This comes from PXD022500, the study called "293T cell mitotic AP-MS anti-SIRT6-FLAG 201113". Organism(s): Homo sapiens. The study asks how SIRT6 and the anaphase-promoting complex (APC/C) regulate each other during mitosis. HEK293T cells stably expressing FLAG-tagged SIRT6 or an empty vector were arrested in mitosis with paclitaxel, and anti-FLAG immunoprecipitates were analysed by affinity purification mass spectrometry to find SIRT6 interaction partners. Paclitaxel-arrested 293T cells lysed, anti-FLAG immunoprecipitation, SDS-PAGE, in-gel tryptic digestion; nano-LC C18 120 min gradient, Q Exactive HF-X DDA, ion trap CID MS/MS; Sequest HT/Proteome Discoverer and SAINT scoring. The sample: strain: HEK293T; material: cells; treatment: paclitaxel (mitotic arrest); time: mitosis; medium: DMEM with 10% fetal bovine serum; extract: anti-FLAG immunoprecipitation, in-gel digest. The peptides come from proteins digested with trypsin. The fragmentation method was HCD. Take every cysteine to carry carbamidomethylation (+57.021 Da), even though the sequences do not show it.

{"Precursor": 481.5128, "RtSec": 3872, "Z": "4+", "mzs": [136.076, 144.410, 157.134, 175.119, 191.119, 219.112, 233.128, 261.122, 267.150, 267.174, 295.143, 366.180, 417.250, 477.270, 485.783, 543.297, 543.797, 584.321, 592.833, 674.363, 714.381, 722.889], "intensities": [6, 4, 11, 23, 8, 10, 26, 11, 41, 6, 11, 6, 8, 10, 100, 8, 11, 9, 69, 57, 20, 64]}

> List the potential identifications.
FFALPYVDHFLRLER
Confidence: secure, 99%
Competing matches: nothing close

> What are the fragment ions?
136.076 immonium Y
175.119 y1
191.119 internal-FA-CO
219.112 internal-FA
233.128 internal-PY-CO
261.122 internal-PY
267.150 a2
295.143 b2
366.180 b3
417.250 y3
477.270 y7-NH3²⁺
485.783 y7²⁺
543.297 y8²⁺
543.797 y8²⁺+i
584.321 y9-NH3²⁺
592.833 y9²⁺
674.363 y10²⁺
714.381 y11-NH3²⁺
722.889 y11²⁺

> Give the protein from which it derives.
Large ribosomal subunit protein uL29m (MRPL47, Q9HD33), residues 199 to 213.

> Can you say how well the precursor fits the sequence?
The m/z should be 481.5123 in theory, so the error is +0.9 ppm.

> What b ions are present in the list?
b2 and b3.